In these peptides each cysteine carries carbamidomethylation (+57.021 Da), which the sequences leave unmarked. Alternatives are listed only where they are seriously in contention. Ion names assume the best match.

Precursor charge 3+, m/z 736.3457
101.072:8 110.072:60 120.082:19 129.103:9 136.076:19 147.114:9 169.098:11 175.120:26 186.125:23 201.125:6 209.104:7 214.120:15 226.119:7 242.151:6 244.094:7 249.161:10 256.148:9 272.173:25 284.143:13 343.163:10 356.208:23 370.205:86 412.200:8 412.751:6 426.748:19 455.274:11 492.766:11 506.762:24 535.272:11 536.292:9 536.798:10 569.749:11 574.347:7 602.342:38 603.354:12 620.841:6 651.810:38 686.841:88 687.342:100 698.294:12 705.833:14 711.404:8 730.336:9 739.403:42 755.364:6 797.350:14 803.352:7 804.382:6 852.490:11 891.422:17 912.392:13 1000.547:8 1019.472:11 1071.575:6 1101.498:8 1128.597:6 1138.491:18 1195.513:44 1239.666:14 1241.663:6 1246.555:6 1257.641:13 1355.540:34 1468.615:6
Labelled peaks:
y1: 175.120
y5: 698.294
y7: 912.392
y9: 1138.491
y9 2+: 569.749
y10: 1195.513
y11: 1355.540
y12: 1468.615
y13 2+: 803.352
b3: 356.208
b4: 455.274
b5: 602.342
b6: 739.403
b6 2+: 370.205
b7: 852.490
b7 2+: 426.748
b8 2+: 506.762
b9 2+: 535.272
b12 2+: 705.833
b13 2+: 755.364
a5: 574.347
a6: 711.404
p-H2O 3+: 730.336
imm. Q: 101.072
imm. H: 110.072
imm. F: 120.082
imm. Y: 136.076
ID: RAQVFHICGPEDVCEAYR (firm)
Chemical formula: C94H143N29O29S2
Calculated monoisotopic mass: 2206.0048 Da
Share of listed intensity explained: 51%
Cleavages seen: 11 of 17
Protein: Protein-arginine deiminase type-3 (PADI3, Q9ULW8)
Protein positions: 210-227
Protein's organism: Homo sapiens
Measured neutral mass: 2206.015 Da
Residues the ladder does not order: R1-Q3, P10-E11, C14-Y17

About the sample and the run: Species sampled: Homo sapiens. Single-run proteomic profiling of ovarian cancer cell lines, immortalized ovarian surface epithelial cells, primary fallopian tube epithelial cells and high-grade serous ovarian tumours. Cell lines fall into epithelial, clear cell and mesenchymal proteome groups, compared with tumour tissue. Sample details: material: cell line; clinical group: cervical cancer; strain: ME180. Enzyme: trypsin. How were the ions fragmented? By HCD.